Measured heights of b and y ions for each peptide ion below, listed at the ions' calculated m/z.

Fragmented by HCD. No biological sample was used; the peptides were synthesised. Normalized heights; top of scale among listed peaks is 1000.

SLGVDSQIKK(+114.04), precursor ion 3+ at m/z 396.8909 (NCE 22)
131.081 [40] y1++
201.123 [870] b2
258.145 [170] b3
261.156 [170] y1
357.213 [50] b4
389.251 [350] y2
416.730 [260] y6++
466.264 [760] y7++
494.775 [860] y8++
502.335 [290] y3
630.393 [150] y4
717.425 [420] y5
832.452 [1000] y6

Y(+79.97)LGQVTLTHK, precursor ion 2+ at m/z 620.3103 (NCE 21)
147.113 [260] y1
284.172 [140] y2
357.121 [500] b2
385.219 [280] y3
414.142 [70] b3
442.253 [1000] y8++
498.303 [200] y4
498.795 [210] y9++
542.201 [330] b4
599.351 [780] y5
641.269 [410] b5
698.420 [560] y6
742.317 [120] b6
826.478 [60] y7
883.500 [920] y8
1093.508 [180] b9

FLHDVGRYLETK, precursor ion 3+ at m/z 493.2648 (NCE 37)
147.113 [610] y1
248.160 [1000] y2
261.160 [100] b2
377.203 [80] y3
398.219 [200] b3
413.222 [90] b7++
433.740 [40] y7++
483.274 [210] y8++
490.287 [70] y4
494.754 [90] b8++
513.246 [100] b4
540.788 [300] y9++
551.296 [30] b9++
609.317 [610] y10++
612.314 [10] b5
615.817 [20] b10++
653.350 [60] y5
665.859 [40] y11++
866.473 [200] y7
965.541 [360] y8
988.500 [20] b8
1080.568 [470] y9

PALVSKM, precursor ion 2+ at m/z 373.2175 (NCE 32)
150.058 [430] y1
169.097 [1000] b2
278.153 [440] y2
282.181 [530] b3
365.185 [590] y3
381.250 [150] b4
464.254 [220] y4
577.338 [210] y5
648.375 [250] y6

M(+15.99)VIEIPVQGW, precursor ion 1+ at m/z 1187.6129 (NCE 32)
205.097 [90] y1
247.111 [280] b2
262.119 [20] y2
360.195 [430] b3
390.177 [300] y3
489.238 [740] b4
586.298 [1000] y5
602.322 [140] b5
699.375 [120] b6

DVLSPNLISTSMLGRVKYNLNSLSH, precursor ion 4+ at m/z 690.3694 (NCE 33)
156.077 [530] y1
215.103 [1000] b2
243.109 [330] y2
328.187 [330] b3
356.193 [40] y3
415.219 [140] b4
443.225 [60] y4
557.268 [60] y5
607.321 [20] y16+++
636.332 [90] y17+++
670.352 [20] y6
674.026 [60] y18+++
694.376 [60] y12++
711.721 [30] y19+++
749.735 [40] y20+++
750.918 [40] y13++
782.086 [350] y21+++
784.395 [30] y7
811.097 [100] y22+++
816.438 [50] y14++
859.954 [90] y15++
910.478 [120] y16++
947.458 [40] y8
953.994 [510] y17++
1010.536 [290] y18++
1067.078 [120] y19++
1124.099 [80] y20++
1172.626 [40] y21++

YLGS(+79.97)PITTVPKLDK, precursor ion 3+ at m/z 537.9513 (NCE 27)
147.113 [110] y1
262.140 [60] y2
277.155 [530] b2
300.689 [180] y5++
334.176 [40] b3
350.224 [30] y6++
375.224 [70] y3
400.747 [40] y7++
451.271 [170] y8++
501.174 [20] b4
503.319 [20] y4
556.340 [620] y10++
600.372 [1000] y5
639.839 [30] y11++
668.350 [600] y12++
699.440 [160] y6
711.311 [40] b6
724.892 [290] y13++
800.488 [260] y7
901.535 [510] y8
913.407 [30] b8
1014.619 [70] y9
1111.672 [30] y10

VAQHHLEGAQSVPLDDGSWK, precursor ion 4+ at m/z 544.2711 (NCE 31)
147.113 [40] y1
171.113 [40] b2
333.192 [60] y2
386.860 [30] b11+++
408.212 [50] b7++
420.224 [40] y3
436.230 [30] b4
436.722 [160] b8++
459.222 [680] y8++
472.241 [390] b9++
477.246 [170] y4
536.270 [550] b10++
573.289 [60] b5
579.786 [460] b11++
580.285 [310] y16+++
592.273 [130] y5
629.320 [30] b12++
686.373 [80] b6
707.299 [370] y6
815.416 [110] b7
820.384 [200] y7
872.437 [60] b8
917.436 [1000] y8
943.474 [220] b9
1071.533 [10] b10

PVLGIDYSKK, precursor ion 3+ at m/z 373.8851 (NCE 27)
147.113 [160] y1
181.624 [30] y3++
197.128 [530] b2
263.155 [450] y4++
275.208 [190] y2
310.213 [220] b3
320.669 [250] y5++
362.240 [740] y3
367.234 [1000] b4
377.211 [90] y6++
405.721 [180] y7++
462.263 [400] y8++
480.318 [210] b5
511.798 [80] y9++
525.303 [660] y4
595.345 [240] b6
640.330 [770] y5
753.414 [110] y6
810.436 [640] y7
923.520 [60] y8

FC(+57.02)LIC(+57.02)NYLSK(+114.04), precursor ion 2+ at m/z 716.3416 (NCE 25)
261.156 [450] y1
308.106 [680] b2
348.188 [1000] y2
421.190 [550] b3
461.272 [270] y3
534.274 [160] b4
562.792 [20] y8++
624.335 [130] y4
642.807 [110] y9++
694.305 [70] b5
738.378 [150] y5
808.348 [30] b6
898.409 [590] y6
971.411 [130] b7
1011.493 [450] y7
1084.495 [160] b8
1124.577 [610] y8
1171.527 [70] b9
1284.608 [30] y9

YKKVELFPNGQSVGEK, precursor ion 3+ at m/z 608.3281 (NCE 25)
147.113 [71] y1
292.166 [36] b2
333.177 [54] y3
381.231 [36] b6++
454.766 [322] b7++
458.230 [1000] y9++
503.292 [54] b8++
519.277 [71] y5
531.764 [107] y10++
560.313 [36] b9++
588.824 [18] b10++
647.336 [36] y6
648.372 [36] b5
704.357 [161] y7
761.456 [89] b6
766.409 [71] y14++
818.400 [161] y8
908.524 [322] b7
915.453 [518] y9
1062.521 [18] y10